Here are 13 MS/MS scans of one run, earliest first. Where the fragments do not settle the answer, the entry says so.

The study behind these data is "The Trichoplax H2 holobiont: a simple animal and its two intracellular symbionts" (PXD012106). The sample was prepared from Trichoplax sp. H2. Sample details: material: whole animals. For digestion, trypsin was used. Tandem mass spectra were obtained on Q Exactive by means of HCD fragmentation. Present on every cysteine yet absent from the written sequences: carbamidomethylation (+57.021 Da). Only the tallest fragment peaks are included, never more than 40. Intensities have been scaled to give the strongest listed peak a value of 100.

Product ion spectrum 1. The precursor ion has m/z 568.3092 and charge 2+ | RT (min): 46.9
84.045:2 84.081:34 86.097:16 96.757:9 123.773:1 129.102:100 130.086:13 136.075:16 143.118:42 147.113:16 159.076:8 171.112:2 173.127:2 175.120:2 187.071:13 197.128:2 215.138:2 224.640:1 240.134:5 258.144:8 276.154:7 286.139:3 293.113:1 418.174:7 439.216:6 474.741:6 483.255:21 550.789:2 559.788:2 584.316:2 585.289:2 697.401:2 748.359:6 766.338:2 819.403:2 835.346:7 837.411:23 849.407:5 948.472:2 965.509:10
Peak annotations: y1 +K (147.113); y2 +E (276.154); y3 +Y (439.216); y7 (837.411); y8 +K (965.509); y8++ (483.255); b2 +GI (171.112); b6 (584.316); b7 +L (697.401); y1-H2O (129.102); y1-NH3 (130.086); y2-H2O (258.144); y7-H2O (819.403); y8-NH3 (948.472); y8-NH3++ (474.741); a2 (143.118); precursor-NH3++ (559.788); internal-YE (293.113); imm. E-H2O (84.045); imm. K-NH3 (84.081); imm. L/I (86.097); imm. Y (136.075)
Proposed peptide: GIKGNNLYEK
Posterior probability: 0.99
Calculated monoisotopic mass: 1134.6033 Da

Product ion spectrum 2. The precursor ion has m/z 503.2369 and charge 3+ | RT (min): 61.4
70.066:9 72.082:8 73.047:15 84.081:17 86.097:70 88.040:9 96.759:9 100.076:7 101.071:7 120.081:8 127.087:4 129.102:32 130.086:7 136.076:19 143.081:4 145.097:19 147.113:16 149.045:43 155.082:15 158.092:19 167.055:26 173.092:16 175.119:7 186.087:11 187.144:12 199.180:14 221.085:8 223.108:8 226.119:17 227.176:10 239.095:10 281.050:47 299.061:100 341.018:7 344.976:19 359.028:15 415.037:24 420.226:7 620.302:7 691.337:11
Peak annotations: y1 +K (147.113); b2 +NA (186.087); y1-H2O (129.102); y1-NH3 (130.086); a2 (158.092); imm. K-NH3 (84.081); imm. L/I (86.097); imm. Q (101.071); imm. Y (136.076)
Proposed peptide: NASYGQMLHGGGSTK
Posterior probability: 0.60

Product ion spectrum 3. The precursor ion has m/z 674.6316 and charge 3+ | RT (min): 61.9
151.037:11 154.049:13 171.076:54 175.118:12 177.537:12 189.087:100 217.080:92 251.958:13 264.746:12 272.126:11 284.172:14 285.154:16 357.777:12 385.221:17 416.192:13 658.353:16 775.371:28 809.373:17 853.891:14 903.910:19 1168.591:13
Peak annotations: y2 +HK (284.172); y3 +T (385.221); y6 +NEF (775.371); y15++ (809.373); b2 +SE (217.080); a2 (189.087)
Proposed peptide: SETSGNSGGQQDVNEFTHK
Posterior probability: 0.90
Calculated monoisotopic mass: 2020.8722 Da

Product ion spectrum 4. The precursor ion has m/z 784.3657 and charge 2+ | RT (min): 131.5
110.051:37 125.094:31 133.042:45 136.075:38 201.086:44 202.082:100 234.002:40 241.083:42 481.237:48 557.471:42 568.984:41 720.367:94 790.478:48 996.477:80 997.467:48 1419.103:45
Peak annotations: y9 (996.477); b2 +EA (201.086); imm. Y (136.075)
Proposed peptide: EAEEILSNGSYEAR
Posterior probability: 0.60

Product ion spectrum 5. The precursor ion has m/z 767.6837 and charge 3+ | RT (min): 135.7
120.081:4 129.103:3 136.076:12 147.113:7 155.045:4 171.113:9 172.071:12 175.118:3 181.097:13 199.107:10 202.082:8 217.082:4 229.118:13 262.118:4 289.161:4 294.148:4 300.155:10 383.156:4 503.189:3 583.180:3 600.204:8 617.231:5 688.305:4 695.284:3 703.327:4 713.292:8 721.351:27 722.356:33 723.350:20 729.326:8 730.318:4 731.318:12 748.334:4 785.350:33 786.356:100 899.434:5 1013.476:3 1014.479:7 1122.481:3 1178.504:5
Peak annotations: y1 +R (175.118); y2 +N (289.161); y6 (729.326); y10 (1178.504); y14++ (786.356); b7 (730.318); b4-H2O (383.156); imm. F (120.081)
Proposed peptide: DSPTIDTPPQASTNFSSHENR
Posterior probability: 0.90
Calculated monoisotopic mass: 2300.0305 Da

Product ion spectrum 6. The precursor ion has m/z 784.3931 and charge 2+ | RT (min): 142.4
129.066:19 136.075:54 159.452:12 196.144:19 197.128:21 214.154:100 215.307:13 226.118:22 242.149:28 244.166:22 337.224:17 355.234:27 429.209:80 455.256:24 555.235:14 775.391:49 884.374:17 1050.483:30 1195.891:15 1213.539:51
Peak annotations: y10 (1050.483); y11 +Y (1213.539); b2 +QI (242.149); b3 +L (355.234); y4-H2O (429.209); b3-H2O (337.224); a2 (214.154); precursor-H2O++ (775.391); imm. Y (136.075)
Proposed peptide: QILYGCTTAINGEK
Posterior probability: 0.60

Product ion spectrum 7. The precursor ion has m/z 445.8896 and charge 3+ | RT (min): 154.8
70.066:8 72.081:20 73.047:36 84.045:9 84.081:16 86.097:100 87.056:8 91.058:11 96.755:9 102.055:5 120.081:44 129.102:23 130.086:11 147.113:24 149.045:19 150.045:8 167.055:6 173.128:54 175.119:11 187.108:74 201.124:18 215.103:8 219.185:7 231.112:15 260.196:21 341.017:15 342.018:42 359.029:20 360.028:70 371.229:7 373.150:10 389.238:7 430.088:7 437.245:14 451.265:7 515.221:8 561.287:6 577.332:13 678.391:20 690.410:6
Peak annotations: y1 +K (147.113); y2 +L (260.196); y5 +ADD (561.287); b5 (515.221); y1-H2O (129.102); y1-NH3 (130.086); imm. K-NH3 (84.081); imm. L/I (86.097); imm. F (120.081)
Proposed peptide: DRGDAFLADDLK
Posterior probability: 0.90
Calculated monoisotopic mass: 1334.6466 Da

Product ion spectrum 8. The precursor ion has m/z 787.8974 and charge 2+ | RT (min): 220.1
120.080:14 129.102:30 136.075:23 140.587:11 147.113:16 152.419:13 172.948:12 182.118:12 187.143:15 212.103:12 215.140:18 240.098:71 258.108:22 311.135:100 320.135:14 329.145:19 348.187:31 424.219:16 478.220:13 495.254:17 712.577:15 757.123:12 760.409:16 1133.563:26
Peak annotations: y1 +K (147.113); y3 +NS (348.187); y10 (1133.563); b2 +EQ (258.108); b3 +A (329.145); y1-H2O (129.102); b2-H2O (240.098); b3-H2O (311.135); b4-H2O (424.219); b5-H2O (495.254)
Proposed peptide: EQALACLNDVINSK
Posterior probability: 0.90
Calculated monoisotopic mass: 1573.7770 Da

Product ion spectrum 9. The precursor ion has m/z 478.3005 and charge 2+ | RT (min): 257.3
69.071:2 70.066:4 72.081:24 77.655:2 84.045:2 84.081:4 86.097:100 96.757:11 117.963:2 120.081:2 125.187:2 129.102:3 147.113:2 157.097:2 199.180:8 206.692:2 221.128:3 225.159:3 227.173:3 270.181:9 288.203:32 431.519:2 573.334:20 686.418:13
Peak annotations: y2 +IR (288.203); y5 +GID (573.334); y6 +L (686.418); b2 +VG (157.097); b3 +I (270.181); a2 (129.102); internal-IL-CO (199.180); internal-IL (227.173); imm. V (72.081); imm. L/I (86.097)
Proposed peptide: VGILGIDIR
Posterior probability: 0.95
Calculated monoisotopic mass: 954.5862 Da

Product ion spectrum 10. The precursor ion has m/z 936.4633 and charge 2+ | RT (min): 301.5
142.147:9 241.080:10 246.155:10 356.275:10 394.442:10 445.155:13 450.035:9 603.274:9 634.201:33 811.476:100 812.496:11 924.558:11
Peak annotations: y2 +AR (246.155); y7 (811.476); y8 +I (924.558); b5 (634.201); internal-EEEG (445.155)
Proposed peptide: [Acetyl]-M[Oxidation]EEEGLSNIPNLQIAR
Posterior probability: 0.90
Calculated monoisotopic mass: 1870.9095 Da

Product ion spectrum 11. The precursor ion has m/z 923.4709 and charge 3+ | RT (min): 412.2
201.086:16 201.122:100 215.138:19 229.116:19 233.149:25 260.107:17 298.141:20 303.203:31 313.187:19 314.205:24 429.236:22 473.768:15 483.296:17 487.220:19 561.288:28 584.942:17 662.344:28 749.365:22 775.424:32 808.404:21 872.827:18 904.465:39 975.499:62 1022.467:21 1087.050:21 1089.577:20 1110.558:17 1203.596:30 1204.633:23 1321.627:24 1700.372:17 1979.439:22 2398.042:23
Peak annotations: y3 +GVK (303.203); y5 +EE (561.288); y6 +T (662.344); y7 +I (775.424); y8 +E (904.465); y9 +A (975.499); y11 +DL (1203.596); b2 +SI (201.122); b3 +L (314.205); b10 (1022.467); b13-H2O (1321.627); internal-AE (201.086); internal-LT (215.138); internal-QM (260.107); internal-SLLD (429.236)
Proposed peptide: SILTDSGGYQMVSLLDLAEITEEGVK
Posterior probability: 0.90
Calculated monoisotopic mass: 2767.3837 Da

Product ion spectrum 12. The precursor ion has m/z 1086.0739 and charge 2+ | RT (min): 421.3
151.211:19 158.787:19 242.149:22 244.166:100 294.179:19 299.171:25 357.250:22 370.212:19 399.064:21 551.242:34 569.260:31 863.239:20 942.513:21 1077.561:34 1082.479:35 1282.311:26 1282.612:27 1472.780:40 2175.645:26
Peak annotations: y2 +PK (244.166); y3 +L (357.250); y12 (1472.780); b3 +QGL (299.171); b4 +A (370.212); b6-NH3 (569.260); precursor-NH3++ (1077.561); internal-IQ (242.149)
Proposed peptide: QGLADTLSMEDWLIQILPK
Posterior probability: 0.90
Calculated monoisotopic mass: 2170.1344 Da

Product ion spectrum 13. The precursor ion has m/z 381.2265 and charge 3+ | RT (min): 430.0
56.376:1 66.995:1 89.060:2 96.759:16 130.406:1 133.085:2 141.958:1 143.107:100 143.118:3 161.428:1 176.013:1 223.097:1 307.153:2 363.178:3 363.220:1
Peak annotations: b2++ +KR (143.107)
Proposed peptide: KRPMTAKGPR
Posterior probability: 0.50